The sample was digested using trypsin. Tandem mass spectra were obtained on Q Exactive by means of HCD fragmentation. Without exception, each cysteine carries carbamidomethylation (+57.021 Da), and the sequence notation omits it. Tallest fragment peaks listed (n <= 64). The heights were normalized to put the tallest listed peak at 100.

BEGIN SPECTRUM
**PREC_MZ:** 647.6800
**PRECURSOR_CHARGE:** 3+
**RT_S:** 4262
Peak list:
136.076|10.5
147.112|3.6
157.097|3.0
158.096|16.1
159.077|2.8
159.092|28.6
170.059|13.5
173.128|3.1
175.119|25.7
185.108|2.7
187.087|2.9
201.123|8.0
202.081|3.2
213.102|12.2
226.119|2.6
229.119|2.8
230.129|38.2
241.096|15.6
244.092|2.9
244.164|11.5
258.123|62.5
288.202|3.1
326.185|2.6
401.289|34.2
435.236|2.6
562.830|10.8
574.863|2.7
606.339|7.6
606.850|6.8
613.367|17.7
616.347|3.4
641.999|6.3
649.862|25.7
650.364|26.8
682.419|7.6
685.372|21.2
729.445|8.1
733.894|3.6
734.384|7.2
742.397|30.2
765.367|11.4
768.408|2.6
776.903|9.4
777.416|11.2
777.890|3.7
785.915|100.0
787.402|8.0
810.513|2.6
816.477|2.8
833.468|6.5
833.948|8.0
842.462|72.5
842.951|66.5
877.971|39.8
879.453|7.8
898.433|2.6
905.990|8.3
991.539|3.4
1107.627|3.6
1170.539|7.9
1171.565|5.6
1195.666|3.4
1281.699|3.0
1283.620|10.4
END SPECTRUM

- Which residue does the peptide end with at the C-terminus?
  Arginine [R].

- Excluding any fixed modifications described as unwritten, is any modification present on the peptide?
  Nope.

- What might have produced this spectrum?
  WAISNASSGGLQRPDIIR
Estimated confidence: 99%

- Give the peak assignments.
  159.08: int. AS | 159.09: W immonium | 173.13: int. IS-CO | 175.12: y1+ | 201.12: int. IS | 202.08: int. SN | 229.12: int. DI | 230.13: a2+ | 258.12: b2+ | 288.20: y2+ | 401.29: y3+ | 562.83: y10++ | 606.34: y11++ | 613.37: y5+ | 642.00: prec-NH3+++ | 649.86: y12++ | 650.36: y12++ 13C | 685.37: y13++ | 733.89: y14-NH3++ | 742.40: y14++ | 776.90: y15-H2O++ | 777.42: y15-NH3++ | 785.92: y15++ | 833.47: y16-H2O++ | 833.95: y16-NH3++ | 842.46: y16++ | 877.97: y17++ | 1107.63: y10-NH3+ | 1281.70: y12-NH3+

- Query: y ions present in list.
  y1, y2, y3, y5, y10, y11, y12, y13, y14, y15, y16 and y17.

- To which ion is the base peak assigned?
  m/z 785.915 is labelled y15++, which refers to the last 15 residues (SNASSGGLQRPDIIR), charge 2+.